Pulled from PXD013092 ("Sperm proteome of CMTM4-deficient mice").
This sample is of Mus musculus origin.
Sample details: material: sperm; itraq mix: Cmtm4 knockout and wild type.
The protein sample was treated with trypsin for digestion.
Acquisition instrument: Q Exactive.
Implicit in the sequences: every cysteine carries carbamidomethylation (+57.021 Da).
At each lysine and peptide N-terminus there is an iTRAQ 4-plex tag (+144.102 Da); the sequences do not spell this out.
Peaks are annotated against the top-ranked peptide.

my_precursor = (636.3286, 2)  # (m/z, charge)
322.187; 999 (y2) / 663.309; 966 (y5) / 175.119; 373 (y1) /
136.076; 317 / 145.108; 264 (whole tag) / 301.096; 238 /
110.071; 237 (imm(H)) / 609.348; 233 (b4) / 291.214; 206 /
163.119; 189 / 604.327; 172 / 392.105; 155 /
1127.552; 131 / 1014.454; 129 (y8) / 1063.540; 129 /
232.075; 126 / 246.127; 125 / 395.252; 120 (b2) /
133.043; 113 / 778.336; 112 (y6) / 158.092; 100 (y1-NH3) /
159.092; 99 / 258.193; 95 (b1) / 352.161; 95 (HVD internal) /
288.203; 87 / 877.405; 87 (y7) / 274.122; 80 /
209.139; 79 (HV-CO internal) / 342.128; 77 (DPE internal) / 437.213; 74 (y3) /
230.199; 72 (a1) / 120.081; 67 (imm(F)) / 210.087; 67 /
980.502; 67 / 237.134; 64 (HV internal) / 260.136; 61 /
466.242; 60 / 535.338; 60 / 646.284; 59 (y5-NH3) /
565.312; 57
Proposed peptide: LHVDPEN(+0.98)FR
P(correct): 0.99
Not ruled out: none close
Formula: C54[13C]3H86N15[15N]O17; Calculated monoisotopic mass: 1270.6428 Da; Precursor mass error: -0.1 ppm; Explained intensity: 63%; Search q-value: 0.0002; Neutral mass: 1270.643 Da; Order not fixed by the main ion series: P5-E6